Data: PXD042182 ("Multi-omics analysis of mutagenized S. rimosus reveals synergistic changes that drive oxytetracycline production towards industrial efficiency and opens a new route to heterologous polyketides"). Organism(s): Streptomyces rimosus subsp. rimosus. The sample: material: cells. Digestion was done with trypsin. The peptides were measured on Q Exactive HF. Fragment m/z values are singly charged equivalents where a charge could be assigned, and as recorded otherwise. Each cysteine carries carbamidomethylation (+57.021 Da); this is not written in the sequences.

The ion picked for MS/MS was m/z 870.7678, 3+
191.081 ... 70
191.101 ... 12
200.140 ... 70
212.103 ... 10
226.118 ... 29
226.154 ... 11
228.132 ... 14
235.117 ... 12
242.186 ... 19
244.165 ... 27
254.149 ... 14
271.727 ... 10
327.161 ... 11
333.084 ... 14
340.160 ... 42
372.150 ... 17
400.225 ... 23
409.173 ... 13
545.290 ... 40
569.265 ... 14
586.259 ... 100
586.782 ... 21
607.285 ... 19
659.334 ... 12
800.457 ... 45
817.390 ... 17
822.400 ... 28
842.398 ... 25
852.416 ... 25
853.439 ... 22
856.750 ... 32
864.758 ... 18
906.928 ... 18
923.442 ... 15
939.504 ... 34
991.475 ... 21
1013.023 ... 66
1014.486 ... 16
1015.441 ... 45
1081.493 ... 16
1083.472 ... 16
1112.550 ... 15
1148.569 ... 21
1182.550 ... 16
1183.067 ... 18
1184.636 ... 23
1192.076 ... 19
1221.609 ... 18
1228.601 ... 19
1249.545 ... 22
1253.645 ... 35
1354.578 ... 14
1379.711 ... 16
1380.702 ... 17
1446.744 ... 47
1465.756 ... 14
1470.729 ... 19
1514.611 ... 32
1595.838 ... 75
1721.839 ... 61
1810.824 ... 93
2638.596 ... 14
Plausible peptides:
* ARENDATAADRPGTPTADGILEAAAR, possible, 60%
* other, possible, 40%
Explained peaks: 340.160: b3-NH3 | 586.259: b5 | 800.457: y8 | 864.758: p-H2O+++ | 1013.023: y21++ | 1015.441: b10 | 1183.067: b24++ | 1184.636: y12 | 1192.076: y24++ | 1595.838: y16 | 1810.824: b18